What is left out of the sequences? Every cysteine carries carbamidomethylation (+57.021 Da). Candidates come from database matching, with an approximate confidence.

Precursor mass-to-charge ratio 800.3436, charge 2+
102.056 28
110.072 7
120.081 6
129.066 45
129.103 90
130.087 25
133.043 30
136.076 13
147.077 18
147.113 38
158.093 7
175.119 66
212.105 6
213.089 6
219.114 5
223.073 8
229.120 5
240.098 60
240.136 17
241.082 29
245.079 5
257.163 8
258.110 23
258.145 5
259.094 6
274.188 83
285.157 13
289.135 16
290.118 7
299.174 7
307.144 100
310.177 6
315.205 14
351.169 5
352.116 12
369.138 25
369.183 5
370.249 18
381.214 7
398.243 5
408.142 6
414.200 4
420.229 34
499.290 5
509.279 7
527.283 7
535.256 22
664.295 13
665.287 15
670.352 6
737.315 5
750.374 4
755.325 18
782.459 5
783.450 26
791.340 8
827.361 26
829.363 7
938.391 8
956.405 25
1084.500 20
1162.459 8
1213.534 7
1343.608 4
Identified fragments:
- y1, 147.113
- y2, 307.144
- y3, 420.229
- y4, 535.256
- y5, 664.295
- y6, 827.361
- y7, 956.405
- y8, 1084.500
- y9, 1213.534
- b2, 258.110
- y1-H2O, 129.103
- y1-NH3, 130.087
- y2-H2O, 289.135
- y2-NH3, 290.118
- y7-H2O, 938.391
- b2-H2O, 240.098
- b2-NH3, 241.082
- b3-H2O, 369.138
- b6-H2O, 755.325
- b9-H2O, 1162.459
- a1, 102.056
- parent-H2O++, 791.340
- int(DL), 229.120
- int(EK-H2O), 240.136
- int(ED), 245.079
- int(EK), 258.145
- int(EE), 259.094
- int(YED), 408.142
- C(cam) immonium, 133.043
- Y immonium, 136.076
Sequences that fit:
  EQEEKEYEDLCK - 99%
Modified residues: only the fixed ones
Chemical formula: C66H102N16O28S
Monoisotopic mass: 1598.6770 Da
Error: -2.7 ppm
Share of listed intensity explained: 61%
Bond coverage: 10 of 11
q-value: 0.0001
From protein: Heat shock protein 80 (hsp80, Q1K7L5)
Residues: 537-548
Protein's organism: Neurospora crassa

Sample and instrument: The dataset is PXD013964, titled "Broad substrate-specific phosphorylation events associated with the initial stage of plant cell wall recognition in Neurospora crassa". Sample: Neurospora crassa. The sample was digested using trypsin. Spectra were acquired on Q Exactive.